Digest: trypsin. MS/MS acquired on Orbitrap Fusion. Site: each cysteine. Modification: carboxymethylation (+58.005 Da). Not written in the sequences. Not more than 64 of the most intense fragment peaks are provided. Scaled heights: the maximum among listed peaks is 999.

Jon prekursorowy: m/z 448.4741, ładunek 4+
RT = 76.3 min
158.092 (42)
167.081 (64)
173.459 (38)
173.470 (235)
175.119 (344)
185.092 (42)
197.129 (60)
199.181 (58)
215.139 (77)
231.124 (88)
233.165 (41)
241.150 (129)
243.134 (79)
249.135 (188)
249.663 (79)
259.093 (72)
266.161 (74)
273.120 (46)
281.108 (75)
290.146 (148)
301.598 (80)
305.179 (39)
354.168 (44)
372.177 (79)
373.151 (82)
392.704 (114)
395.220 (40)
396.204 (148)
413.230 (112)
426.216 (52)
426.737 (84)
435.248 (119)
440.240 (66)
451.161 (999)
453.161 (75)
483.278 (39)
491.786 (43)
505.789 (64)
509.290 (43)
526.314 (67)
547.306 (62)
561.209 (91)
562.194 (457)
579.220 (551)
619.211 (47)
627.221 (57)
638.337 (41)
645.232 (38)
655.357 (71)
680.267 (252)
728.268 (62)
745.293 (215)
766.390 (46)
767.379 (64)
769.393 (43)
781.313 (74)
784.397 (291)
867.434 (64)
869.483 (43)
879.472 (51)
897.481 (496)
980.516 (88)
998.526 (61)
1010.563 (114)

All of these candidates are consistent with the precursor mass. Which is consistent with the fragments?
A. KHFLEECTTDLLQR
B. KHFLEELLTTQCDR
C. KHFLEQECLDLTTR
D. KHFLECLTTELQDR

(B)

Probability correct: 99%
Fragment annotation:
mz,ion
158.09,y1-NH3
175.12,y1
197.13,internal LT-H2O
215.14,internal LT
243.13,internal LE
249.14,b2-NH3
259.09,internal EE
266.16,b2
273.12,y2-NH3
281.11,y4-H2O++
290.15,y2
354.17,internal LEE-H2O
372.18,internal LEE
392.70,b6++
395.22,b3-H2O
396.20,b3-NH3
413.23,b3
440.24,b7-H2O++
451.16,y3
505.79,b8++
509.29,b4-NH3
526.31,b4
547.31,b9-H2O++
561.21,y4-H2O
562.19,y4-NH3
579.22,y4
655.36,b5
680.27,y5
766.39,b6-H2O
767.38,b6-NH3
781.31,y6
784.40,b6
869.48,a7
879.47,b7-H2O
897.48,b7
1010.56,b8